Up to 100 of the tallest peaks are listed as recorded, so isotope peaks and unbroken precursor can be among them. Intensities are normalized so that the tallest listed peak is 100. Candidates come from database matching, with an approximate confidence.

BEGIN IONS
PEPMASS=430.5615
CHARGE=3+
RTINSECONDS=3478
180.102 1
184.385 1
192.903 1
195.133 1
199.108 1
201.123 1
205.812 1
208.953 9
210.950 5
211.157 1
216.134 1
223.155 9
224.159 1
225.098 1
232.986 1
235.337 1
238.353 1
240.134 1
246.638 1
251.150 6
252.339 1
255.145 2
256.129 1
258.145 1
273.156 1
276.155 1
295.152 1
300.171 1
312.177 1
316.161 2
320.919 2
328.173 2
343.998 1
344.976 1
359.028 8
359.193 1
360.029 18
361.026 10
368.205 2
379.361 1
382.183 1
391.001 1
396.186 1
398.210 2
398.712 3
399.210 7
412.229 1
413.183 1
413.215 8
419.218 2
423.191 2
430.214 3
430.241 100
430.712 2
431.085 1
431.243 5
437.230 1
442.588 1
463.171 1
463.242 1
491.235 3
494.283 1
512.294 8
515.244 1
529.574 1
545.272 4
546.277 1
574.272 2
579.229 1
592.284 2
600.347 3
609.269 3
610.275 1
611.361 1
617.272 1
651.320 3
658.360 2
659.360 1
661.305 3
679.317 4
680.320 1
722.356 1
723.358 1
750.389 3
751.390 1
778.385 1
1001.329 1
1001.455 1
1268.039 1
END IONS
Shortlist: {"RNGYTSVISHR": "high"}
Elemental formula: C54H88N20O17
Precursor error: -0.7 ppm
Share of listed intensity explained: 15%
Bonds covered: 7 of 10
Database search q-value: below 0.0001
Source protein: Enolase 2 (eno2, Q8KG25)
Residues: 368-378
Neutral mass: 1288.663 Da
Fragment assignments: y2-NH3+ at 295.152, y2+ at 312.177, b3+ at 328.173, y3-NH3+ at 382.183, y3+ at 399.210, b8-H2O++ at 437.230, a4+ at 463.242, b4+ at 491.235, y4-H2O+ at 494.283, y4+ at 512.294, b5-H2O+ at 574.272, b5+ at 592.284, y5+ at 611.361, a6+ at 651.320, b6-H2O+ at 661.305, b6+ at 679.317, b6+ isotope at 680.320, a7+ at 750.389, a7+ isotope at 751.390, b7+ at 778.385

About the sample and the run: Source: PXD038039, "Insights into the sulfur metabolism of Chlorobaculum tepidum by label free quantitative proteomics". Source species: Chlorobaculum tepidum TLS. Recorded for this sample: material: whole cell lysate; time: 40 hours post incubation. The proteins underwent trypsin digestion. The spectra were recorded with HCD fragmentation.